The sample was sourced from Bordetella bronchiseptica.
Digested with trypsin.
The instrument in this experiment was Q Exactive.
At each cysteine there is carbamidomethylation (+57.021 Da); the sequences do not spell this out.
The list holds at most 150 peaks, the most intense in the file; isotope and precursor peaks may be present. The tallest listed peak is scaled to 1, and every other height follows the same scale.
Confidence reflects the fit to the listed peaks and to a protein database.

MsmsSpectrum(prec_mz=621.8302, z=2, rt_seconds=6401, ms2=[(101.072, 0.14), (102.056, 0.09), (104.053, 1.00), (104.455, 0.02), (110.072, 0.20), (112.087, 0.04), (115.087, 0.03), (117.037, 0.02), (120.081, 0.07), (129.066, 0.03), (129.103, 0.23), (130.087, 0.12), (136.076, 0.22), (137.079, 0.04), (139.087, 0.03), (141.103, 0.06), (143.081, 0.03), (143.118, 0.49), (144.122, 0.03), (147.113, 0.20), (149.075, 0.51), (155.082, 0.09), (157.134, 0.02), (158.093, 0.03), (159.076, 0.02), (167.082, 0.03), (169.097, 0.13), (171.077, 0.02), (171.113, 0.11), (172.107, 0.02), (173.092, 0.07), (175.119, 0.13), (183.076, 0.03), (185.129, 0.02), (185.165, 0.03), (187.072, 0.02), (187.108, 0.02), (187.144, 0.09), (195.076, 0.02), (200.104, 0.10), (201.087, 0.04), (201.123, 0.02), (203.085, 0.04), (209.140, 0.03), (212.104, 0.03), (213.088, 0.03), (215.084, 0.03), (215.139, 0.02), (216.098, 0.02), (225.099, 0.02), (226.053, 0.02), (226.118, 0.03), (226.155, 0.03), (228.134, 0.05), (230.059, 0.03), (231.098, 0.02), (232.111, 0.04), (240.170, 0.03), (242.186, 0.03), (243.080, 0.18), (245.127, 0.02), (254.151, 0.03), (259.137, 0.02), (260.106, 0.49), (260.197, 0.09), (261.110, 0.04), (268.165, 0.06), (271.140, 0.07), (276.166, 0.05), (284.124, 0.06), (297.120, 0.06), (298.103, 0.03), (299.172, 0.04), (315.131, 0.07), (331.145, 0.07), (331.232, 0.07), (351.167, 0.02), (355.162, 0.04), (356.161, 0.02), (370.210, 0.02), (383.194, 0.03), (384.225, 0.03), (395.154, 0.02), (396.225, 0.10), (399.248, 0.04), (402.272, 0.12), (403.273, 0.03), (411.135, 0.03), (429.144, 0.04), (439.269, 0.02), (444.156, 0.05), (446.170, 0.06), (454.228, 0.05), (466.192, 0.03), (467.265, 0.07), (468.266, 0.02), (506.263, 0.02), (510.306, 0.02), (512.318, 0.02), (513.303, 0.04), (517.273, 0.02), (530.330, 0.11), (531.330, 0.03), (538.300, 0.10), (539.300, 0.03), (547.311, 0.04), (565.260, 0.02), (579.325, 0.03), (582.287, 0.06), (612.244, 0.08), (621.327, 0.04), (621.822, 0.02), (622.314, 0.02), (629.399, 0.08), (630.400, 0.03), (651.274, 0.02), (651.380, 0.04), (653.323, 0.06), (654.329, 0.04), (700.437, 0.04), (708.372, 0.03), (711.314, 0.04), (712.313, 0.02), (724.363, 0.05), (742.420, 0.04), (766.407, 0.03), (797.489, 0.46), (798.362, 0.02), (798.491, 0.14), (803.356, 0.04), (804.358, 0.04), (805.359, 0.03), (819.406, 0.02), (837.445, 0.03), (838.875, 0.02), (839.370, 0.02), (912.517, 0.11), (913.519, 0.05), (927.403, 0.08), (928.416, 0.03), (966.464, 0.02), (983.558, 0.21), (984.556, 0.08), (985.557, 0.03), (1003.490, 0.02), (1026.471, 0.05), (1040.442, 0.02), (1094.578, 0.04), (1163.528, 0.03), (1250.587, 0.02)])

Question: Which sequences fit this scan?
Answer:
1. MQADPAVQAALK	0.99

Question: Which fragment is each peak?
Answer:
101.07 imm(Q)
104.05 imm(M)
115.09 internal AA-CO
129.10 y1-H2O
130.09 y1-NH3
141.10 internal PA-CO
143.08 internal AA
143.12 internal AV-CO
144.12 internal AV-CO iso1
147.11 y1
157.13 internal AL-CO
159.08 internal AD-CO
169.10 internal PA
171.11 internal AV
172.11 internal QA-CO
185.13 internal AL
187.07 internal AD
200.10 internal QA
213.09 internal DP
228.13 internal VQ
232.11 a2
242.19 y2-H2O
243.08 b2-NH3
260.11 b2
260.20 y2
261.11 b2 iso1
268.17 internal PAV
271.14 internal QAA
284.12 internal ADP
299.17 internal AVQ
315.13 internal QAD
331.15 b3
331.23 y3
355.16 internal ADPA
370.21 internal AVQA
383.19 internal DPAV
384.23 internal QAAL
396.23 internal PAVQ
399.25 y8^2
402.27 y4
403.27 y4 iso1
429.14 b4-NH3
446.17 b4
467.27 internal PAVQA
468.27 internal PAVQA iso1
513.30 y5-NH3
530.33 y5
531.33 y5 iso1
538.30 internal PAVQAA
539.30 internal PAVQAA iso1
629.40 y6
630.40 y6 iso1
700.44 y7
797.49 y8
798.49 y8 iso1
912.52 y9
913.52 y9 iso1
983.56 y10
984.56 y10 iso1
985.56 y10 iso2
1094.58 y11-NH3

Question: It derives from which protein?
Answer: Glutathione S-transferase (gst, A0ABR4RJA4), residues 188 to 199.